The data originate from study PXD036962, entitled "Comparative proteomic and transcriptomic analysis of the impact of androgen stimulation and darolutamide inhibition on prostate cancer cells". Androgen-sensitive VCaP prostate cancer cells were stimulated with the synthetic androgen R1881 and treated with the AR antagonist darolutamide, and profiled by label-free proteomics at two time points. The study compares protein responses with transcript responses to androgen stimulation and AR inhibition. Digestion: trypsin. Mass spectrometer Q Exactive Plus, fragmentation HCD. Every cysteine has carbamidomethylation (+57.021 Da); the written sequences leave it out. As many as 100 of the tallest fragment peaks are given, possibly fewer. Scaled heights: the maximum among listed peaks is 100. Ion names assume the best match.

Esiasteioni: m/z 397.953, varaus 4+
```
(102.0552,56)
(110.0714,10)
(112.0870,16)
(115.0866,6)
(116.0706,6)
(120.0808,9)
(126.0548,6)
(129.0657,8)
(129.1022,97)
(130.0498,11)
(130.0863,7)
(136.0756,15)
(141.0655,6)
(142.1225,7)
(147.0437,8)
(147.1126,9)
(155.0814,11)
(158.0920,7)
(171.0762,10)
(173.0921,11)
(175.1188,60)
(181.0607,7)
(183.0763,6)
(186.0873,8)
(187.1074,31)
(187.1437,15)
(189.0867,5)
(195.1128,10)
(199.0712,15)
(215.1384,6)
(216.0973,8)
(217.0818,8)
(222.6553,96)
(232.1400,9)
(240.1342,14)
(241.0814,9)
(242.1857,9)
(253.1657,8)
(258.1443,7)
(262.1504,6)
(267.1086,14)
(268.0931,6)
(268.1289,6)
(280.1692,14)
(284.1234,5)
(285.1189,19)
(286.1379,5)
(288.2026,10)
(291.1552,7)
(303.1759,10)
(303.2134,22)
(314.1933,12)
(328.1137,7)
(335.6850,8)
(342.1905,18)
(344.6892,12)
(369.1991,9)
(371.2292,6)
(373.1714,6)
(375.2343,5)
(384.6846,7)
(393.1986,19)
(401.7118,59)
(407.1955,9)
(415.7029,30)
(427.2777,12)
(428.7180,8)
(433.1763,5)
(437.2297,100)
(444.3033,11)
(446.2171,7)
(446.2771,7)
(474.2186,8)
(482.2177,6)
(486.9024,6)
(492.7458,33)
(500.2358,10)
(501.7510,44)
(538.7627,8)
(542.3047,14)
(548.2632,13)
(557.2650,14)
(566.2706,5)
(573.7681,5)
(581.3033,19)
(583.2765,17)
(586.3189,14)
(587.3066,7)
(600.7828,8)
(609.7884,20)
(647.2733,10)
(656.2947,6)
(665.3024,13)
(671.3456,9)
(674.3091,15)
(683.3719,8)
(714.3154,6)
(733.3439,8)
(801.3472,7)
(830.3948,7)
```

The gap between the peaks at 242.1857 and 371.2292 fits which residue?
The residue matching the gap of 129.0435 is glutamate (E), residue mass 129.0426.

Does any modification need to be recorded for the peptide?
No, none.

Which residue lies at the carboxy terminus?
The residue is arginine (R).

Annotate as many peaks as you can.
175.1188,y1
444.3033,y3
222.6553,y3(2+)
280.1692,y4(2+)
344.6892,y5(2+)
401.7118,y6(2+)
437.2297,y7(2+)
501.7510,y8(2+)
566.2706,y9(2+)
609.7884,y10(2+)
674.3091,y11(2+)
242.1857,b2
371.2292,b3
587.3066,b5
158.0920,y1-NH3
314.1933,y2-NH3
427.2777,y3-NH3
542.3047,y4-NH3
671.3456,y5-NH3
335.6850,y5-H2O(2+)
393.1986,y6-NH3(2+)
428.7180,y7-NH3(2+)
492.7458,y8-H2O(2+)
557.2650,y9-H2O(2+)
600.7828,y10-H2O(2+)
665.3024,y11-H2O(2+)
186.0873,int. AN
189.0867,int. ES-CO
199.0712,int. ES-H2O
217.0818,int. ES
240.1342,int. KE-H2O
258.1443,int. KE
474.2186,int. KESE
102.0552,immonium E
112.0870,immonium R-NH3

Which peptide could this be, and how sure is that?
LKESEEANEDLRR, 0.99